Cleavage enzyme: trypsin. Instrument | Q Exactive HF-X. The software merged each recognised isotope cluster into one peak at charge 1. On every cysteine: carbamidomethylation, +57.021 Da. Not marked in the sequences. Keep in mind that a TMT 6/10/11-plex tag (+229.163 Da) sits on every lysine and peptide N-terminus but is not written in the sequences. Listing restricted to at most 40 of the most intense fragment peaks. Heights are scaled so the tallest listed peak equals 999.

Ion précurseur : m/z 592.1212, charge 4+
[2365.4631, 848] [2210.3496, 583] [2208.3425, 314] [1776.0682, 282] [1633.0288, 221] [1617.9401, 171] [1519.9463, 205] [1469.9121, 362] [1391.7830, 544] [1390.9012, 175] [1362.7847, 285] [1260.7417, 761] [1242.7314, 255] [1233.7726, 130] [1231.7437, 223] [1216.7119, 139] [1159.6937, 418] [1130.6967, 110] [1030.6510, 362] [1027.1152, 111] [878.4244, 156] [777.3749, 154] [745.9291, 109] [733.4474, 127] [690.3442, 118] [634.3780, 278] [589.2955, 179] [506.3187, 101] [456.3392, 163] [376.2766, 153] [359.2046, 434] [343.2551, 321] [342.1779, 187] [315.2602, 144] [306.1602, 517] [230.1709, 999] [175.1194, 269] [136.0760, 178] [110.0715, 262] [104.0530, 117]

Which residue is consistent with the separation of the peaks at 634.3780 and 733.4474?
Observed difference: 99.0694. Matching residue: valine (V). Residue mass: 99.0684.

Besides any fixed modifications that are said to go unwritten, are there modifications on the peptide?
No, nothing to report.

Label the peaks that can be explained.
y1	376.28
y6	1390.90
y7	1519.95
y8	1633.03
b1	343.26
b2	506.32
b3	634.38
b4	733.45
a1	315.26
precursor	2365.46
imm(Y)	136.08
cleaved tag	230.17

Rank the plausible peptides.
LYQVLEGENKKK
Est. probability: 0.99
Next best: -

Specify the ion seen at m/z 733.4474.
The peak at m/z 733.4474 belongs to b4, i.e. the first 4 residues (LYQV), charge 1+.

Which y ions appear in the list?
y1, y6, y7 and y8.

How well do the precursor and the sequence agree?
The calculated value is m/z 592.1211, and the resulting error is +0.2 ppm.

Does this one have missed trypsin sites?
2 (after K10 and K11).